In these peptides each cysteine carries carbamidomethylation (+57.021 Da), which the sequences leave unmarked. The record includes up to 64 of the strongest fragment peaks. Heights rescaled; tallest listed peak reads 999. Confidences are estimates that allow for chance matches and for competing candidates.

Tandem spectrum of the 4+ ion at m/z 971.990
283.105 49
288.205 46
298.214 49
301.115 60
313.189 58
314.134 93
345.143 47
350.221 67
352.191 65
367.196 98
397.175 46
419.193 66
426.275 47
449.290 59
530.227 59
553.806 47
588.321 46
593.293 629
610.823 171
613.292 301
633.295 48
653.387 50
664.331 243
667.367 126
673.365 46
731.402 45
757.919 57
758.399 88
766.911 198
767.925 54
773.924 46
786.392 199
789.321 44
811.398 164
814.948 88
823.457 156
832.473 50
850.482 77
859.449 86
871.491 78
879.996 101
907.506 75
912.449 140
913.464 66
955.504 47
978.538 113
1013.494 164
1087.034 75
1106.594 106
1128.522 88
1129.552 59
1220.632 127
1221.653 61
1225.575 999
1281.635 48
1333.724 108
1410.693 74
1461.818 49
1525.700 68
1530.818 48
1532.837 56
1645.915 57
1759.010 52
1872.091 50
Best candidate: VLHVGSGSLGAQNIQALLLMQTQDGQPDTTFAPEGYK
Confidence: very strong, 99%
Bonds covered: 22 of 36
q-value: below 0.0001
Organism: Myxococcus xanthus
Precursor neutral mass: 3883.931 Da
Fragment assignments: y3 (367.196), y5 (593.293), y6 (664.331), y7 (811.398), y8 (912.449), y9 (1013.494), y10 (1128.522), y11 (1225.575), y11^2+ (613.292), y14 (1525.700), b3 (350.221), b4 (449.290), b9 (850.482), b10 (907.506), b11 (978.538), b12 (1106.594), b12^2+ (553.806), b13 (1220.632), b13^2+ (610.823), b14 (1333.724), b14^2+ (667.367), b15^2+ (731.402), b16 (1532.837), b16^2+ (766.911), b17 (1645.915), b17^2+ (823.457), b18 (1759.010), b18^2+ (879.996), b19 (1872.091), b9-18 (832.473), b16-18^2+ (757.919), b16-17^2+ (758.399), b17-17^2+ (814.948), b18-17^2+ (871.491), int(ALL) (298.214), int(QDG) (301.115), int(IQA) (313.189), int(PDT) (314.134), int(TQD) (345.143), int(IQAL) (426.275)

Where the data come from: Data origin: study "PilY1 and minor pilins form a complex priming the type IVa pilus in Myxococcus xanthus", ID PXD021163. This one is from Myxococcus xanthus DK 1622. The protease used was trypsin. Spectra were acquired on Q Exactive.